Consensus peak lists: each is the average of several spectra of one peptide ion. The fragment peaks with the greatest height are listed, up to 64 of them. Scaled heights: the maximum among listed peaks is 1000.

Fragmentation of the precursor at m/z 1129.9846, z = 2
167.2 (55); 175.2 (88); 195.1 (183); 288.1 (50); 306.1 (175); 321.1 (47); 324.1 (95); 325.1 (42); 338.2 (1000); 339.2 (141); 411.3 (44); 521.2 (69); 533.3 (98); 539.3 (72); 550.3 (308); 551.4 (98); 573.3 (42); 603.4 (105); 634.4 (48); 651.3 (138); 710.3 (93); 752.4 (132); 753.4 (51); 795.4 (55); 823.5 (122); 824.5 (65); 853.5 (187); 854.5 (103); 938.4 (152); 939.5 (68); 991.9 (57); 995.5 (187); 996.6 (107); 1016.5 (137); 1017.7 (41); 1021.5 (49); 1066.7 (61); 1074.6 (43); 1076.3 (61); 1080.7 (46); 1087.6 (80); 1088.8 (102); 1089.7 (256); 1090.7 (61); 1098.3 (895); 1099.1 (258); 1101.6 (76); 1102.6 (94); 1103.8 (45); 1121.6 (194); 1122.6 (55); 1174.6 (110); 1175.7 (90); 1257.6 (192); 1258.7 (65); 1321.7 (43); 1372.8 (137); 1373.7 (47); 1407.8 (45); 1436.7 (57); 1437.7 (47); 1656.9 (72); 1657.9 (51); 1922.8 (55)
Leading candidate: HGESQGNLDM[+15.9949]SAYTTTPDYR 99%
PTMs: oxidation on M10
Chemical formula: C93H139N27O37S
Calculated mass: 2257.9546 Da
Explained intensity: 53%
Residues whose order the peaks leave open: H1-G2, G6-N7, P17-D18
Explained peaks: {"y1": 175.2, "y2": 338.2, "y4": 550.3, "y5": 651.3, "y6": 752.4, "y7": 853.5, "y8": 1016.5, "y9": 1087.6, "y10": 1174.6, "y11": 1321.7, "y12": 1436.7, "b2": 195.1, "b3": 324.1, "b4": 411.3, "b5": 539.3, "b7": 710.3, "b8": 823.5, "b9": 938.4, "y2-NH3": 321.1, "y4-NH3": 533.3, "y5-NH3": 634.4, "b3-H2O": 306.1, "b5-H2O": 521.2, "a2": 167.2, "a8": 795.4, "y4 isotope": 551.4, "y6 isotope": 753.4, "b8 isotope": 824.5, "y7 isotope": 854.5, "b9 isotope": 939.5, "y8 isotope": 1017.7, "y10 isotope": 1175.7, "y12 isotope": 1437.7}

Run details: Taxonomy: Zea mays. The fragments were produced by HCD. Fragments were measured at unit resolution, so match them within 0.5 m/z.